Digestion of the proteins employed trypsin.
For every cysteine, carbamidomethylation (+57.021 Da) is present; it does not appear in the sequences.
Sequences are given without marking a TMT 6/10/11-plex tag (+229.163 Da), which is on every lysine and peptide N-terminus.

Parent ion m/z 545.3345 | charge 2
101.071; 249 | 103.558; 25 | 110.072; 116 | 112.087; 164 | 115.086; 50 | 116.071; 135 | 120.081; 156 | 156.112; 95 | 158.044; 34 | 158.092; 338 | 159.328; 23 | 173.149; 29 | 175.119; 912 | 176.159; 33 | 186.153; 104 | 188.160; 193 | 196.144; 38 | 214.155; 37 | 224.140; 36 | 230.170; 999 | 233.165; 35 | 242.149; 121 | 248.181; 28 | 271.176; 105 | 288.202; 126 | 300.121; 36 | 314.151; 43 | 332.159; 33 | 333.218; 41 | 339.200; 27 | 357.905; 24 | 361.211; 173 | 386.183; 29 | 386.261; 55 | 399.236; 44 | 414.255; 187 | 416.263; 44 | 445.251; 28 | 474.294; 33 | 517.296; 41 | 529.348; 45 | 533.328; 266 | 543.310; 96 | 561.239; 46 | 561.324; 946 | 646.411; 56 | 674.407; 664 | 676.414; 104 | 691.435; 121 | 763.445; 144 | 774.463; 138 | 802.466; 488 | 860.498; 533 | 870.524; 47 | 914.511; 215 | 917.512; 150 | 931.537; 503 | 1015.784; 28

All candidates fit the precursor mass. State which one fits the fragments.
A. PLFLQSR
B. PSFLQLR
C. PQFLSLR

B. How many b and y ions does each candidate match? 2 for A, 10 for B and 4 for C.

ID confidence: confident
Annotation:
- Q immonium, 101.07
- R-NH3 immonium, 112.09
- F immonium, 120.08
- y1-NH3+, 158.09
- y1+, 175.12
- LQ-CO internal, 214.16
- cleaved tag, 230.17
- LQ internal, 242.15
- y2-NH3+, 271.18
- y2+, 288.20
- a2+, 386.26
- y3-NH3+, 399.24
- b2+, 414.26
- y3+, 416.26
- y4+, 529.35
- a3+, 533.33
- b3-H2O+, 543.31
- b3+, 561.32
- a4+, 646.41
- b4+, 674.41
- y5+, 676.41
- y6+, 763.45
- b5+, 802.47